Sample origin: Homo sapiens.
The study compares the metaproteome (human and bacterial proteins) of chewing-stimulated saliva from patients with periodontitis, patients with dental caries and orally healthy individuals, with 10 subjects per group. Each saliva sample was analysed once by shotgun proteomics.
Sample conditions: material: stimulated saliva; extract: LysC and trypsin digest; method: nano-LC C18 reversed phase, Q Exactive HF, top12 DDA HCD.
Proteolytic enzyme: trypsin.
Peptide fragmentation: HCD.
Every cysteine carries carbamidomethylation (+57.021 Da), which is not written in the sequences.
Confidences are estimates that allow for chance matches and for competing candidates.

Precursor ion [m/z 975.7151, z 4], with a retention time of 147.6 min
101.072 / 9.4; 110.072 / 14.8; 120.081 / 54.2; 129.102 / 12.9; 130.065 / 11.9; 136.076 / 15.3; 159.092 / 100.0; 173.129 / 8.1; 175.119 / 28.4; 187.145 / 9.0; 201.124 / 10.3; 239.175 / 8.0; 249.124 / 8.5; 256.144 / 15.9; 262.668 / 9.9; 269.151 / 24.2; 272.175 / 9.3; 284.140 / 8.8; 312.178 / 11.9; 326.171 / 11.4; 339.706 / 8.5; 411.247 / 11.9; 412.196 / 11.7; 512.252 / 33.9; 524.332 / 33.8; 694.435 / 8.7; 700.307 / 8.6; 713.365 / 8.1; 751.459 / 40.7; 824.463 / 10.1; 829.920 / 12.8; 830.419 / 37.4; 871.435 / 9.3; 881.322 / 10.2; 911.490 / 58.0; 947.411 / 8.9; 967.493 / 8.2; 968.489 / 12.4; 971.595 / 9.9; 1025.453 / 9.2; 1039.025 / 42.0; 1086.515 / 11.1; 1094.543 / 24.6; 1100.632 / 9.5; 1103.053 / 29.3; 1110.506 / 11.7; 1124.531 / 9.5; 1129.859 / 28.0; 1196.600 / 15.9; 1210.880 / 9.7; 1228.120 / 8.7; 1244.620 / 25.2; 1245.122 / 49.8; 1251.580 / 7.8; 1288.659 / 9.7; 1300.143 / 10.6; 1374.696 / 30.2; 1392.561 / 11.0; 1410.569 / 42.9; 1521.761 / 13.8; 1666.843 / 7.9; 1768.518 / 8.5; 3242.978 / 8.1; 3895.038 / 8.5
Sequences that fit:
1. IVGGWECEQHSQPWQAALYHFSTFQCGGILVHR with an M+1 precursor [0.80]
Neutral mass: 3898.831 Da (M+1 peak)
Peaks accounted for: 175.119 y1, 312.178 y2, 411.247 y3, 524.332 y4, 262.668 y4++, 694.435 y6, 751.459 y7, 911.490 y8, 1374.696 y12, 1521.761 y13, 829.920 y14++, 1039.025 y18++, 1103.053 y19++, 1244.620 y21++, 1086.515 y27+++, 947.411 b16++, 1094.543 y19-NH3++, 1300.143 y22-NH3++, 249.124 int. TF, 256.144 int. PW-CO, 284.140 int. PW, 412.196 int. QPW, 101.072 immonium Q, 110.072 immonium H, 120.081 immonium F, 136.076 immonium Y, 159.092 immonium W, 830.419 y14++ isotope, 1245.122 y21++ isotope